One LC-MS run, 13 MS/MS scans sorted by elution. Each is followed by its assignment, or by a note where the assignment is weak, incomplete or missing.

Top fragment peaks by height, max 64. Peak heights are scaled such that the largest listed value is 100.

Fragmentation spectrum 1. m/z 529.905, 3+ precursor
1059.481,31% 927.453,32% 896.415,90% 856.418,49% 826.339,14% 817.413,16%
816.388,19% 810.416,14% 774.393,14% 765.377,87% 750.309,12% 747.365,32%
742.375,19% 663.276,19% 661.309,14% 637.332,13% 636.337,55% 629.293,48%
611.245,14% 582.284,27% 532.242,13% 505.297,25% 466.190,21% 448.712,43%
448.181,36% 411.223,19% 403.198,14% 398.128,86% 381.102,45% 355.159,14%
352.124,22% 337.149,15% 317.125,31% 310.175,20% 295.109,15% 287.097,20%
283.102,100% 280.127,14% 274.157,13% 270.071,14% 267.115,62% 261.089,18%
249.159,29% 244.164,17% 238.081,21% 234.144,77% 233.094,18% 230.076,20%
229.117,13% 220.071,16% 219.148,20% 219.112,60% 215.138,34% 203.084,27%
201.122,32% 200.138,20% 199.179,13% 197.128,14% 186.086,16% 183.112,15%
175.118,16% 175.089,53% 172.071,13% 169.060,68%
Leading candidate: EGNDLYMEMK[+14.0157]ESK - 45% / EGNDLYMEMKE[+14.0157]SK - 45%
Ions assigned (best match):
283.10 b3-H2O
896.42 y7
765.38 y6
398.13 b4-H2O
234.14 y2
169.06 b2-H2O
636.34 y5
448.71 y7^2
747.37 y6-H2O
1059.48 y8
505.30 y4
287.10 int(GND)
403.20 int(EMK[+14.0157])
532.24 int(EMK[+14.0157]E)

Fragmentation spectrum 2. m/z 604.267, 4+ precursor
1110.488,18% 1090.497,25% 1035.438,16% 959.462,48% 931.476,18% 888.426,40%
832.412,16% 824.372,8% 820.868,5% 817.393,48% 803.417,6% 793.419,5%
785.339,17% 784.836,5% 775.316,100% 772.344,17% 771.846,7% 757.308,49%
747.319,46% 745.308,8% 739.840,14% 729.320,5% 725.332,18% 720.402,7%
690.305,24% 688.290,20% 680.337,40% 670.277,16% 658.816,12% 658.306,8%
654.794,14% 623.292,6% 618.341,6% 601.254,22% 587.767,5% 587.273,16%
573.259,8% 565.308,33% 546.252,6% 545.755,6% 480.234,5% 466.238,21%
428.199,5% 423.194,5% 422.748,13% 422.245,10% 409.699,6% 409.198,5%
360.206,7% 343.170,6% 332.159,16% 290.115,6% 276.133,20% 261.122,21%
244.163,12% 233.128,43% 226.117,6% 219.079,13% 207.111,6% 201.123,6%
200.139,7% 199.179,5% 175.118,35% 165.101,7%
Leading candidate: no confident match

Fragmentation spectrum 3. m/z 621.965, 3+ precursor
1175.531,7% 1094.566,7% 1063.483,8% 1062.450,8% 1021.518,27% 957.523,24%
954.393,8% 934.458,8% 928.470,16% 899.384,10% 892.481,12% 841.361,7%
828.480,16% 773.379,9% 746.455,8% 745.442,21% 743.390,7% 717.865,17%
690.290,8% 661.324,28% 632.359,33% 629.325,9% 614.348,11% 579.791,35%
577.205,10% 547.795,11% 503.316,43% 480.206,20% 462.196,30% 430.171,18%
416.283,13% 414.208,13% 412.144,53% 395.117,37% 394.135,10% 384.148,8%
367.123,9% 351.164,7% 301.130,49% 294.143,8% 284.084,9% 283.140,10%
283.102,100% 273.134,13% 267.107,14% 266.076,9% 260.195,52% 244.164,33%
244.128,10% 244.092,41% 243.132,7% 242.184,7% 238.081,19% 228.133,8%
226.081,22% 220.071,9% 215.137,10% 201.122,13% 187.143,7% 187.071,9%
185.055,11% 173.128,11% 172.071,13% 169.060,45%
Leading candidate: unassigned

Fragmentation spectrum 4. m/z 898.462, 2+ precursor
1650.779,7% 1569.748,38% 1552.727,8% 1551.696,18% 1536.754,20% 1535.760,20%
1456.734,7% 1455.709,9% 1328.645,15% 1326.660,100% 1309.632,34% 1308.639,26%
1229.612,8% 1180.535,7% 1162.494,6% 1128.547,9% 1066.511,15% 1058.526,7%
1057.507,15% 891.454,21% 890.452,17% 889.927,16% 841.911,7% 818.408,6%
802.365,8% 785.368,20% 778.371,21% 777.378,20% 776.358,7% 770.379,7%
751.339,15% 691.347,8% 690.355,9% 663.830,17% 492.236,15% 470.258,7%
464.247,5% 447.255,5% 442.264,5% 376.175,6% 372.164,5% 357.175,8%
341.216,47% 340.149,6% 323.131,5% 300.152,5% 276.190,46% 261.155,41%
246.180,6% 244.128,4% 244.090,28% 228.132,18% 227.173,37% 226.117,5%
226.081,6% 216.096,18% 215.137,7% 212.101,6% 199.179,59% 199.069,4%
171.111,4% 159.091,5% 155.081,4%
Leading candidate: IINEPTAAAIAYGLDNK with a sodium ion in place of a proton (+21.982 Da) (unlocalised) - 90%
Ions assigned:
1326.66 y13
199.18 a2
341.22 b3
261.16 y2
1569.75 y15
227.17 b2
1309.63 y13-NH3
244.09 int(NE)
1308.64 y13-H2O
1536.75 b15 13C
785.37 y15^2
1535.76 b15
228.13 int(IN)
216.10 int(NE-CO)
663.83 y13^2
889.93 prec-NH3^2
1057.51 y10
1128.55 y11
1455.71 y14
357.18 int(INE)
1229.61 y12
802.37 y7
1552.73 y15-NH3
470.26 b4
841.91 y16^2
776.36 y15-H2O^2
226.08 int(NE-H2O)
442.26 a4
171.11 int(GL)
244.13 y2-NH3

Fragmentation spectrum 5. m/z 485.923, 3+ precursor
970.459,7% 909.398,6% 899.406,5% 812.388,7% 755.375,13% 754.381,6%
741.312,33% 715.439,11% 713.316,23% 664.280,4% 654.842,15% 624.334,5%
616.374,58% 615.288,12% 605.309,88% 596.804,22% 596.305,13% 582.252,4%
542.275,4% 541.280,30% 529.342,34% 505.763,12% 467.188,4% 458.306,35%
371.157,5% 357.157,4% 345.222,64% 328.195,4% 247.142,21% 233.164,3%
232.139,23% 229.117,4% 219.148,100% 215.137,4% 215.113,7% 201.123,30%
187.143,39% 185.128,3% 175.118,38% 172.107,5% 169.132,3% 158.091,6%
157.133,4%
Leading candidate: FVQAGSEVSALLGR + a sodium ion in place of a proton (+21.982 Da) (site open) - 90%
Ions assigned:
219.15 a2
605.31 y12^2
345.22 y3
616.37 y6
175.12 y1
458.31 y4
529.34 y5
741.31 b7
541.28 y11^2
713.32 a7
232.14 y2
247.14 b2
654.84 y13^2
596.31 y12-H2O^2
505.76 y10^2
715.44 y7
215.11 y2-NH3
158.09 y1-NH3
909.40 b9-H2O
157.13 int(AL-CO)
328.20 y3-NH3
185.13 int(AL)

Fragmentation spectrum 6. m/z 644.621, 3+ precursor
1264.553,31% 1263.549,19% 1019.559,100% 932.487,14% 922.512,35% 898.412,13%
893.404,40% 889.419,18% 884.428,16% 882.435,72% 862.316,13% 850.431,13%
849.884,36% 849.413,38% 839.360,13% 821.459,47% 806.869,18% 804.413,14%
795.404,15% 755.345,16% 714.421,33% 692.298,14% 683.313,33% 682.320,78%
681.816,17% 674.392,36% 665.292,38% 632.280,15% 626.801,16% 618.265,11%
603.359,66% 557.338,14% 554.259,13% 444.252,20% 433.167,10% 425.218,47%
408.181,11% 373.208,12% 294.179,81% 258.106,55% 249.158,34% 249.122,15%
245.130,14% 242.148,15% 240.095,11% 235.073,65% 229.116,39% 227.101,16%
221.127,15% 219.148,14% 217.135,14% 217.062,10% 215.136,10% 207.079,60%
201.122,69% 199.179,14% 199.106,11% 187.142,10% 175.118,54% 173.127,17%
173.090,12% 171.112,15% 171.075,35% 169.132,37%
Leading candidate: none found

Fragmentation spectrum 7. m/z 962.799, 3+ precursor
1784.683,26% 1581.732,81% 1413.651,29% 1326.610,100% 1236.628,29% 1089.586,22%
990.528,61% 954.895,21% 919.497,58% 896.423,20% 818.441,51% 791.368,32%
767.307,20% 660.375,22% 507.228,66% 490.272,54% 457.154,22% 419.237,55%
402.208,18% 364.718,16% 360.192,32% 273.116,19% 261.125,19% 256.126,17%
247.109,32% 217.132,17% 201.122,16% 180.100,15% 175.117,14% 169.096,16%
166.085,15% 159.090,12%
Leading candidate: VM[+15.9949]LMPEDDPNMTYIMVATGTGIAPFR - 80% / VMLMPEDDPNMTYIM[+15.9949]VATGTGIAPFR - 10%
Ions assigned (best match):
990.53 y10
919.50 y9
419.24 y3
490.27 y4
818.44 y8
360.19 b3
247.11 b2
660.38 y6
1089.59 y11
457.15 int(PEDD)
261.13 int(M[+15.9949]L)
402.21 y3-NH3
169.10 int(AP)
175.12 y1

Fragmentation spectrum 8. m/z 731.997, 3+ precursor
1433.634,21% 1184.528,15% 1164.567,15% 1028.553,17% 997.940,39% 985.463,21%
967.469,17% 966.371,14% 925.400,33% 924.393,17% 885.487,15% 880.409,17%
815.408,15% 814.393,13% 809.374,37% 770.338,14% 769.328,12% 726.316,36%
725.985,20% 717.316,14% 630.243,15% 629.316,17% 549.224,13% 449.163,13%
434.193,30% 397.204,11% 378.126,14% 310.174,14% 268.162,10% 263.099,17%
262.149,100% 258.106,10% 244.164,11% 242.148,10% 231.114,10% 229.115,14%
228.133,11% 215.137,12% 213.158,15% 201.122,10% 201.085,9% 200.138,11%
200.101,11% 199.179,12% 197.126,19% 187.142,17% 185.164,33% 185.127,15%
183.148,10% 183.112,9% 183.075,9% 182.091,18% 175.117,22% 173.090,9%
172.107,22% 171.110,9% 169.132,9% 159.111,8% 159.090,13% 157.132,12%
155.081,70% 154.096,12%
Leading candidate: QAFDDAIAELDTLNEESYK, carrying a sodium ion in place of a proton (+21.982 Da) at an undetermined site - 40%
Ions assigned:
997.94 y17^2
809.37 y14^2
726.32 prec-NH3^3
172.11 a2
1433.63 y12
725.99 prec-H2O^3
182.09 b2-H2O
924.39 y16^2
630.24 b6-H2O
310.17 y2
966.37 b9-NH3
378.13 int(FDD)
717.32 y12^2
449.16 int(AFDD)
769.33 y6
200.10 b2
397.20 y3
183.08 b2-NH3

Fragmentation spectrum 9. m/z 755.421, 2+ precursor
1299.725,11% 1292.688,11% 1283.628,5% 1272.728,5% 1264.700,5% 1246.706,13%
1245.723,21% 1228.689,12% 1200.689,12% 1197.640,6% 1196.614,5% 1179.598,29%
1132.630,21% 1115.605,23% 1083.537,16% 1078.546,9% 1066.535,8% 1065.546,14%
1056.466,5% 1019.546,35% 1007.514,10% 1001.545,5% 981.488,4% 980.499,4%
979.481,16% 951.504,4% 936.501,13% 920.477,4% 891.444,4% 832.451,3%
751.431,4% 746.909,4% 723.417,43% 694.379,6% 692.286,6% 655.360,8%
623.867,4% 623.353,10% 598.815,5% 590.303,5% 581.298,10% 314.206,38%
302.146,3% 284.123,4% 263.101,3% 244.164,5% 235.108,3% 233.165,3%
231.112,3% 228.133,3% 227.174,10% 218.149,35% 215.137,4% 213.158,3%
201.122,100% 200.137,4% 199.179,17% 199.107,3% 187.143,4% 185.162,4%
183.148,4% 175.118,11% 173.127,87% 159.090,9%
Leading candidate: TVLIM[+15.9949]ELINNIAK with a sodium ion in place of a proton (+21.982 Da) (unlocalised) - 90%
Ions assigned:
201.12 b2
173.13 a2
723.42 prec-CH4SO^2
314.21 b3
1019.55 y9-CH4SO
218.15 y2
1179.60 b10
1115.61 b10-CH4SO
1132.63 y10-CH4SO
199.18 int(LI-CO)
1083.54 y9
1065.55 b9
936.50 y8
1228.69 b11-CH4SO
1299.73 b12-CH4SO
1292.69 b11
227.17 int(LI)
655.36 y11^2
1066.54 y9-NH3
590.30 y10-NH3^2
1196.61 y10
598.82 y10^2
951.50 b8
200.14 y2-H2O
746.91 prec-NH3^2
185.16 int(VL-CO)
228.13 int(IN)
213.16 int(VL)

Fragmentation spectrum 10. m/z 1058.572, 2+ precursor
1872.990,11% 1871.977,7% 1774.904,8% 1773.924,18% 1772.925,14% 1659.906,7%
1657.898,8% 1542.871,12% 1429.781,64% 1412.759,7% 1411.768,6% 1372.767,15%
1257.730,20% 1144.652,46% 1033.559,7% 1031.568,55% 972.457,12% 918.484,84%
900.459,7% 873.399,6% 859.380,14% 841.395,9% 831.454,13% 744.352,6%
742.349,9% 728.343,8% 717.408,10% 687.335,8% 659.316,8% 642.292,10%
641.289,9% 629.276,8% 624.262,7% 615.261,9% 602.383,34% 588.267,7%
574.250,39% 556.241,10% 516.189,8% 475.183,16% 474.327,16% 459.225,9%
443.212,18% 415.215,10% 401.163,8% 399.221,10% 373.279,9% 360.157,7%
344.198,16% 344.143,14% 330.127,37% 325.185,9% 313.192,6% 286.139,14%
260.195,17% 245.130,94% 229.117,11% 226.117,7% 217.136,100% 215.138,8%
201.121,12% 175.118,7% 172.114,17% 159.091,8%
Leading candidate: unknown

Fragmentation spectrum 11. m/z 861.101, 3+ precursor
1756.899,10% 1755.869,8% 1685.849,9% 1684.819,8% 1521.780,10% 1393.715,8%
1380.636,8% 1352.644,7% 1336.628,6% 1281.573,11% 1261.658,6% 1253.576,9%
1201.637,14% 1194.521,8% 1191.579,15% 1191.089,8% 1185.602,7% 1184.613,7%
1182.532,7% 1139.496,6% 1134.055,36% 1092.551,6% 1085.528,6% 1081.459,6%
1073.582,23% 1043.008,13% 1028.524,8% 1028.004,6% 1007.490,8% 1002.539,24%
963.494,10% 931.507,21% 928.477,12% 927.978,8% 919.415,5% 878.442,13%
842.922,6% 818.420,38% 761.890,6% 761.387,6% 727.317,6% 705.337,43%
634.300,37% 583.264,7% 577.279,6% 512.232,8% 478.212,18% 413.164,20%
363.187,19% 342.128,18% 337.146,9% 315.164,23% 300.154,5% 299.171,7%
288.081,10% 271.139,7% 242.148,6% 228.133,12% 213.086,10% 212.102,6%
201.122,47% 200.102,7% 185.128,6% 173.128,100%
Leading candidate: not identified

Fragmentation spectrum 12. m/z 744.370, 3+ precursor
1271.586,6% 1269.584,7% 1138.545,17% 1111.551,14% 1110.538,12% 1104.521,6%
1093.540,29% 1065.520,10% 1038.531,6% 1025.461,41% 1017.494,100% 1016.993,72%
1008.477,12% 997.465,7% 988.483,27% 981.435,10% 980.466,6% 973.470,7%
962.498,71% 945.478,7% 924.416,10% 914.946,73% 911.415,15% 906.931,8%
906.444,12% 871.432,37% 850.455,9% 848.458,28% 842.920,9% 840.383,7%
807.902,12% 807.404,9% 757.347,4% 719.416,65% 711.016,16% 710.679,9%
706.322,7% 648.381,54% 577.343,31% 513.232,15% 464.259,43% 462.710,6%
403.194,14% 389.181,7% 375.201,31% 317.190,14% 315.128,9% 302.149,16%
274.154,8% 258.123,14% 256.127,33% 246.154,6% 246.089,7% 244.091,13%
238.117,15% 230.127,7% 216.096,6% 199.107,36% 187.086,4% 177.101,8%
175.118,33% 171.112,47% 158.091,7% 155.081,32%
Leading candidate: not identified

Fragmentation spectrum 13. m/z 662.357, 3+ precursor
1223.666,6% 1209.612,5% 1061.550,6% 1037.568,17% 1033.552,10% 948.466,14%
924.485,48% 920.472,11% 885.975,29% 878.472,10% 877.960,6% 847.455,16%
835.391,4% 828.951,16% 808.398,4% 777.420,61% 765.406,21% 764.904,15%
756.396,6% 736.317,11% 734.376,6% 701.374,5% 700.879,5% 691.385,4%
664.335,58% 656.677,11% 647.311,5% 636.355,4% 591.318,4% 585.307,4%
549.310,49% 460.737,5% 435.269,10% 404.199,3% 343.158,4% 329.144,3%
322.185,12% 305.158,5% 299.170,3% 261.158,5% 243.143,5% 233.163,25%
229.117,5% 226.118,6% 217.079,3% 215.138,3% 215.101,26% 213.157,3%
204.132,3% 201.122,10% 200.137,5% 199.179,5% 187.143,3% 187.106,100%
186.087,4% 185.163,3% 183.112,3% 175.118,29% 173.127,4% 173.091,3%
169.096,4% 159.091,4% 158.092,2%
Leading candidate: DVNKQEVLLFIDNIFR and a sodium ion in place of a proton (+21.982 Da), position not fixed by the fragments - 90%
Ions assigned:
187.11 a2
777.42 y6
664.34 y5
549.31 y4
924.49 y7
175.12 y1
885.98 y14^2
215.10 b2
233.16 int(LF-CO)
765.41 y12^2 13C
1037.57 y8
828.95 y13^2
764.90 y12^2
948.47 b8
322.19 y2
920.47 a8
656.68 prec-NH3^3
736.32 b6
201.12 int(ID-CO)
435.27 y3
1033.55 a9
756.40 y12-NH3^2
1061.55 b9
261.16 int(LF)
701.37 y11^2 13C
243.14 int(NK)
229.12 int(ID)
305.16 y2-NH3
700.88 y11^2
647.31 y5-NH3
343.16 int(IDN)
835.39 b7
213.16 int(VL)
185.16 int(VL-CO)
329.14 b3
158.09 y1-NH3

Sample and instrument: Enzyme: trypsin. Source instrument: Q Exactive.